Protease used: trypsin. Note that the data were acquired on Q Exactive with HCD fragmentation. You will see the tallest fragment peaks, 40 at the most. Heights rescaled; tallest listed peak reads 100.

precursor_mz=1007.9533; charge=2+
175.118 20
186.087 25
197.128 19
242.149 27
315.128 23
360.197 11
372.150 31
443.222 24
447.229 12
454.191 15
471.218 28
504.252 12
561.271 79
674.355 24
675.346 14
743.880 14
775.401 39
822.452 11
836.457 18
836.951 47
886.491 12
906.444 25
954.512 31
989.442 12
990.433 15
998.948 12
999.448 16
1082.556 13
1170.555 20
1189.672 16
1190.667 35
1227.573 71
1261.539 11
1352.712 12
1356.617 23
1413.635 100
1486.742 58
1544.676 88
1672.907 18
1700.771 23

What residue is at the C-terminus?
R (arginine).

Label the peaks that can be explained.
175.118 (y1 +R) | 360.197 (y3 +QG) | 447.229 (y4 +S) | 504.252 (y5 +G) | 561.271 (y6 +G) | 674.355 (y7 +I) | 775.401 (y8 +T) | 906.444 (y9 +M) | 1170.555 (y11 +YT) | 1227.573 (y12 +G) | 1356.617 (y13 +E) | 1413.635 (y14 +G) | 1544.676 (y15 +M) | 1700.771 (y17 +GV) | 186.087 (b2 +NA) | 315.128 (b3 +E) | 372.150 (b4 +G) | 471.218 (b5 +V) | 454.191 (b5-17) | 443.222 (a5) | 998.948 (p-18(2+)) | 999.448 (p-18(2+) isotope)

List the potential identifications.
1. NAEGVMGEGYTMTIGGSQGR: 0.99